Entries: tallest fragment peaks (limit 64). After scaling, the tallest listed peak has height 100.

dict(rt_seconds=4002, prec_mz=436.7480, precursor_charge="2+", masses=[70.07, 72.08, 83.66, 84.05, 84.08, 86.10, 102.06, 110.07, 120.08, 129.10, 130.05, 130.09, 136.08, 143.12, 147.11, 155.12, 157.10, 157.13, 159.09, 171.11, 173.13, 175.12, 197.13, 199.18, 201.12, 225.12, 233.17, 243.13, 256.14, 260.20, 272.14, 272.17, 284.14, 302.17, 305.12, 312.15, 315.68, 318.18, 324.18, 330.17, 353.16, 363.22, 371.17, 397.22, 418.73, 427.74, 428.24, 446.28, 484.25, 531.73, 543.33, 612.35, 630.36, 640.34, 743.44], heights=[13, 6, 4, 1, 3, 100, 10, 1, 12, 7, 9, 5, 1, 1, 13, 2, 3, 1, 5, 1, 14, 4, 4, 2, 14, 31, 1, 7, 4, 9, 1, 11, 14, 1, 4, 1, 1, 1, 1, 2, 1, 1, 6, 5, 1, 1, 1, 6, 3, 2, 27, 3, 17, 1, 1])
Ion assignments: y1+ +K (147.11), y2+ +L (260.20), y3+ +W (446.28), y4+ +P (543.33), y4++ (272.17), y5+ +S (630.36), y5++ (315.68), b1+ +[Acetyl]-S (130.05), b2+ +L (243.13), b3+ +S (330.17), y1-H2O+ (129.10), y1-NH3+ (130.09), y5-H2O+ (612.35), y6-H2O++ (363.22), b2-H2O+ (225.12), b3-H2O+ (312.15), a1+ (102.06), a3+ (302.17), p-H2O++ (427.74), internal LS-CO (173.13), internal LS (201.12), internal PW-CO (256.14), internal PW (284.14), internal SPW-H2O (353.16), internal SPW (371.17), internal PWL (397.22), internal LSPW (484.25), P immonium (70.07), K-NH3 immonium (84.08), L/I immonium (86.10), W immonium (159.09), p-H2O++ M+1 (428.24)
Top candidate: [Acetyl]-SLSPWLK
Confidence in the match: 0.99
Also possible: none
Error: +1.3 ppm | Share of listed intensity explained: 85% | From protein: NADH dehydrogenase [ubiquinone] iron-sulfur protein 5 (PSYICH_LOCUS10408, A0A9P0D0C8) | Protein positions: 2-8 | Species: Psylliodes chrysocephalus | Residues whose order the peaks leave open: none

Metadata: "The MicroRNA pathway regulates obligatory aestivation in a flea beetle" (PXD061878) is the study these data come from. Source species: Psylliodes chrysocephalus. Sample conditions: material: whole body, adult females (pool of 4). Proteins were proteolysed with trypsin. Note that the data were acquired on Q Exactive with HCD fragmentation.